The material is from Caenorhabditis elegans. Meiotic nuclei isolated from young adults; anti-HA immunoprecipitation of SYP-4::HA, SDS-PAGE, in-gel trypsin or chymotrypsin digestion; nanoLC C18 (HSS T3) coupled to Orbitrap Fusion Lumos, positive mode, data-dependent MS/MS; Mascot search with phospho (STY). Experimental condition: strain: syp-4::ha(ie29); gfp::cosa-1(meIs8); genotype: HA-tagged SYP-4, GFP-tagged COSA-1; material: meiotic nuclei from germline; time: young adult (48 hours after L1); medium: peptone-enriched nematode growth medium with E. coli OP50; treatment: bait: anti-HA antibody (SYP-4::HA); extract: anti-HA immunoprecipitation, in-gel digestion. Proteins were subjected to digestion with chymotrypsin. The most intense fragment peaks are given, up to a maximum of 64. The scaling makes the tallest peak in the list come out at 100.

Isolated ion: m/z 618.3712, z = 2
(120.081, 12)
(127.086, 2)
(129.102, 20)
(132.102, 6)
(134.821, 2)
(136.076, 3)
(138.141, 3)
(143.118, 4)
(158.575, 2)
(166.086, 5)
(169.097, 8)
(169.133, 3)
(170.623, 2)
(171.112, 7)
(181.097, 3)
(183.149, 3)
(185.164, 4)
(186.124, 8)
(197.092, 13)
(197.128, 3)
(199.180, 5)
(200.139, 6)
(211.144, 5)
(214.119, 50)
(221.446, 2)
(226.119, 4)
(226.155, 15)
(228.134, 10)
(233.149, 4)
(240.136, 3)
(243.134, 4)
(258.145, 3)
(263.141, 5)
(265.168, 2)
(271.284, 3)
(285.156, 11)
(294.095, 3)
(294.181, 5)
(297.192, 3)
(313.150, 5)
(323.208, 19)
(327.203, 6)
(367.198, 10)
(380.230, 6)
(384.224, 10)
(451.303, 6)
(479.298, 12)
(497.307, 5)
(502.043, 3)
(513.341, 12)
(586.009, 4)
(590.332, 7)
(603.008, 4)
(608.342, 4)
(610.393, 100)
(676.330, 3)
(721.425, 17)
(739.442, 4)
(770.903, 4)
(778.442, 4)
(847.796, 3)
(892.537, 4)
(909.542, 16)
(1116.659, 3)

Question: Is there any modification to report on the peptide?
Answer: None.

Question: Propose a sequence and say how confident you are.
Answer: VNLGIEPPKGVL
Confidence: near certain

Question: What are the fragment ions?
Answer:
132.102 y1
143.118 internal LG-CO
171.112 internal LG
186.124 a2
197.092 b2-NH3
200.139 internal NL-CO
214.119 b2
226.155 internal PK
228.134 internal NL
243.134 internal IE
285.156 internal NLG
323.208 internal PPK
327.203 b3
367.198 b4-NH3
380.230 internal PPKG
384.224 b4
479.298 b5-H2O
497.307 b5
513.341 y5
608.342 b6-H2O
610.393 y6
721.425 y7-H2O
739.442 y7
909.542 y9

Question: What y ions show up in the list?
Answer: y1, y5, y6, y7 and y9.

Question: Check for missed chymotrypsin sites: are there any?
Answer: 1, on the C-terminal side of L3.

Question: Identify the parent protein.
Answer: 26S proteasome regulatory subunit 7 (rpt-1, Q18787), residues 204 to 215.

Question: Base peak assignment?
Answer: Identity of m/z 610.393: y6 - the last 6 residues (PPKGVL), charge 1+.